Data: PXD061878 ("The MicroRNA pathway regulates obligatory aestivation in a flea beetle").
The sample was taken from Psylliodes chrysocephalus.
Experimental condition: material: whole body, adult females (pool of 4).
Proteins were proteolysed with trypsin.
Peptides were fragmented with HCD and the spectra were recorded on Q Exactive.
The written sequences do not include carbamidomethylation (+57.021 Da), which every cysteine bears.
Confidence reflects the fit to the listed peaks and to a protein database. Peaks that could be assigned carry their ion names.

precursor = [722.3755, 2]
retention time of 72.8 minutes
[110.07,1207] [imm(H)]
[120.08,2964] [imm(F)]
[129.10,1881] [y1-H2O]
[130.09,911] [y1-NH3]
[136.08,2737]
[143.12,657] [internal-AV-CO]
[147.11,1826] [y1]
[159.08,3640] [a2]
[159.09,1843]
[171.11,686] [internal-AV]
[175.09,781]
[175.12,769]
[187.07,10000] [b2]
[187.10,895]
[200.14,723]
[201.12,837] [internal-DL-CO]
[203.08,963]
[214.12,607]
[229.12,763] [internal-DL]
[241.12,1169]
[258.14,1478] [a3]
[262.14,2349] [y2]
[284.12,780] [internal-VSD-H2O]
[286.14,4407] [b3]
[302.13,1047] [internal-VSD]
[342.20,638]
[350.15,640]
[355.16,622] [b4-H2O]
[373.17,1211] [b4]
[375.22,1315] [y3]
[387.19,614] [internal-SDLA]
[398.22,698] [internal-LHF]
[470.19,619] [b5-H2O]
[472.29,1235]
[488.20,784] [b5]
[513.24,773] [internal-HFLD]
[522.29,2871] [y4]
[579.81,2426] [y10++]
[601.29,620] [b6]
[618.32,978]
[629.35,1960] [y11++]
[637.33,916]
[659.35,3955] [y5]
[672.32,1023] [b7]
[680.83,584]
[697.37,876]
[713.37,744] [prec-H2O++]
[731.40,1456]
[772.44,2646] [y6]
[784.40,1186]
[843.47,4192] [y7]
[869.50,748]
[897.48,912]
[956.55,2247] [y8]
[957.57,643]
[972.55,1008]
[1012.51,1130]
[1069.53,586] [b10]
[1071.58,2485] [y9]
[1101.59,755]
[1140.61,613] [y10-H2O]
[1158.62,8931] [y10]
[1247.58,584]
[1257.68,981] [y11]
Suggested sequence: DAVSDLALHFLDK
Chance of being right: 0.99
Mass error: -2.8 ppm
Intensity explained: 76%
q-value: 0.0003
Protein: T-complex protein 1 subunit delta (PSYICH_LOCUS4729, A0A9P0GAJ2)
Position in protein: 301-313